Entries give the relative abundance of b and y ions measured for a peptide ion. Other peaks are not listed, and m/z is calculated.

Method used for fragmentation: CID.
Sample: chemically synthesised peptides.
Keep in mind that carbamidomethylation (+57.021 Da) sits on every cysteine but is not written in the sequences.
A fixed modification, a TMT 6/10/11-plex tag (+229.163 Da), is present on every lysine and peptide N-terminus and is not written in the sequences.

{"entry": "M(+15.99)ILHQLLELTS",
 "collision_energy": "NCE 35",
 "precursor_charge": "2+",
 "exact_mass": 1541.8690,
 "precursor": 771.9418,
 "mz": [1223.70,1094.66,981.58,940.51,868.49,740.43,719.42,668.90,612.35,603.37,547.83,491.29,490.29,434.75],
 "rel_int": [1,4,5,1,4,23,25,65,100,5,25,21,2,11],
 "ion": ["b_8","b_7","b_6","y_8","b_5","b_4","b_10²⁺","b_9²⁺","b_8²⁺","b_3","b_7²⁺","b_6²⁺","b_2","b_5²⁺"]}

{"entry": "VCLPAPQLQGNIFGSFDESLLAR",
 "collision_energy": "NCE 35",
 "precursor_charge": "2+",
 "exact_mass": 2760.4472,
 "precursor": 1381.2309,
 "mz": [1992.02,1959.04,1894.97,1811.97,1766.91,1724.94,1667.91,1653.82,1525.76,1520.85,1468.74,1407.76,1354.70,1293.72,1241.62,1236.70,1217.12,1137.10,1108.64,1094.55,1080.56,1037.53,1032.03,996.51,995.55,950.49,947.99,867.50,827.42,803.43,770.44,734.88,699.41,688.40,621.31,602.35,559.36,489.27,472.32],
 "rel_int": [100,4,3,3,23,7,20,22,67,27,12,22,17,9,68,32,2,2,23,52,19,14,3,25,25,12,2,1,1,11,82,2,17,75,2,70,19,62,2],
 "ion": ["y_18","b_16","y_17","b_15","y_16","b_14","b_13","y_15","y_14","b_12","y_13","b_11","y_12","b_10","y_11","b_9","y_22²⁺","y_21²⁺","b_8","y_10","y_20²⁺","y_9","y_19²⁺","y_18²⁺","b_7","y_8","y_17²⁺","b_6","y_15²⁺","y_7","b_5","y_13²⁺","b_4","y_6","y_11²⁺","b_3","y_5","b_2","y_4"]}

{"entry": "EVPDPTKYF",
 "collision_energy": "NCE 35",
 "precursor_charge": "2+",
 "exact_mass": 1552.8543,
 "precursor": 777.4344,
 "mz": [1195.66,1096.59,999.53,884.51,868.46,787.46,767.41,694.89,686.41,670.36,613.36,598.33,555.33,548.80,458.28,359.21],
 "rel_int": [8,37,2,100,1,1,1,19,6,96,18,3,1,1,35,28],
 "ion": ["y_8","y_7","y_6","y_5","b_6","y_4","b_5","b_8²⁺","y_3","b_4","b_7²⁺","y_8²⁺","b_3","y_7²⁺","b_2","b_1"]}

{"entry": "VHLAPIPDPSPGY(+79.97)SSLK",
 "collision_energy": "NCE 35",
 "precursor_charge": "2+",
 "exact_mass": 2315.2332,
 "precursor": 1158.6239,
 "mz": [1940.97,1850.95,1737.87,1666.83,1569.78,1456.69,1359.64,1256.72,1244.61,1147.56,1072.64,1060.53,994.51,963.47,914.45,869.44,860.56,833.92,747.47,728.85,663.42,650.42,622.81,579.38,576.39,489.36,466.30,376.28],
 "rel_int": [2,1,3,10,3,16,3,3,94,4,100,10,4,5,2,1,23,1,2,1,2,25,4,12,1,1,5,5],
 "ion": ["b_16","y_15","y_14","y_13","y_12","y_11","y_10","b_10","y_9","y_8","b_8","y_7","y_16²⁺","y_6","b_15²⁺","y_14²⁺","b_6","y_13²⁺","b_5","y_11²⁺","y_4","b_4","y_9²⁺","b_3","y_3","y_2","b_2","y_1"]}

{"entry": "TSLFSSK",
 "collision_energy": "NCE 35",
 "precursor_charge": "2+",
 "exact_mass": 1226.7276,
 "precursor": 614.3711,
 "mz": [897.52,852.47,810.49,765.43,697.41,678.40,550.34,531.33,463.31,418.25,376.28,331.22],
 "rel_int": [80,20,36,27,100,55,80,63,35,34,39,31],
 "ion": ["y_6","b_6","y_5","b_5","y_4","b_4","y_3","b_3","y_2","b_2","y_1","b_1"]}

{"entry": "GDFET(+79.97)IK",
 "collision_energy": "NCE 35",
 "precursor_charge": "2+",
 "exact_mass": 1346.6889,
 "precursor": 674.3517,
 "mz": [1061.51,972.43,946.48,859.34,799.42,678.33,549.29,489.36,473.75,402.22,376.28,287.19],
 "rel_int": [1,3,16,3,1,9,8,100,1,46,44,3],
 "ion": ["y_6","b_6","y_5","b_5","y_4","b_4","b_3","y_2","y_5²⁺","b_2","y_1","b_1"]}

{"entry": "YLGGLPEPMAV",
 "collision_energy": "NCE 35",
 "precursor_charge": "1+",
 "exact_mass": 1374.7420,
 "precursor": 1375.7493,
 "mz": [1258.67,1187.63,1056.59,983.52,959.54,870.44,830.50,813.42,733.44,643.31,620.36,563.34,506.32,417.22,393.23],
 "rel_int": [65,23,2,6,81,3,5,5,100,9,43,12,12,5,1],
 "ion": ["b_10","b_9","b_8","y_10","b_7","y_9","b_6","y_8","b_5","y_6","b_4","b_3","b_2","y_4","b_1"]}

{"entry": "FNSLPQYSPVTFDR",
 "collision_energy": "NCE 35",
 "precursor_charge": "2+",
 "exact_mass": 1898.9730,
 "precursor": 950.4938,
 "mz": [1725.87,1523.75,1463.77,1409.71,1362.73,1322.67,1209.59,1166.60,1112.54,1079.57,984.48,916.51,821.42,788.45,734.38,691.40,661.84,578.31,538.26,491.28,437.21,377.24],
 "rel_int": [12,9,2,7,4,9,100,14,3,9,7,7,11,1,13,49,3,36,3,12,1,7],
 "ion": ["b_13","y_13","b_11","y_12","b_10","y_11","y_10","b_8","y_9","b_7","y_8","b_6","y_7","b_5","y_6","b_4","y_11²⁺","b_3","y_4","b_2","y_3","b_1"]}

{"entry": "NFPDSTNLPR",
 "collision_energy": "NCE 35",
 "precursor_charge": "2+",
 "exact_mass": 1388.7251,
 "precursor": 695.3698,
 "mz": [1215.62,1118.57,1046.53,1005.48,899.46,891.44,802.41,790.39,703.36,600.35,588.33,499.30,491.28,385.26,344.21,272.17],
 "rel_int": [5,24,25,23,75,6,6,5,100,5,4,3,55,4,51,9],
 "ion": ["b_9","b_8","y_9","b_7","y_8","b_6","y_7","b_5","b_4","y_5","b_3","y_4","b_2","y_3","b_1","y_2"]}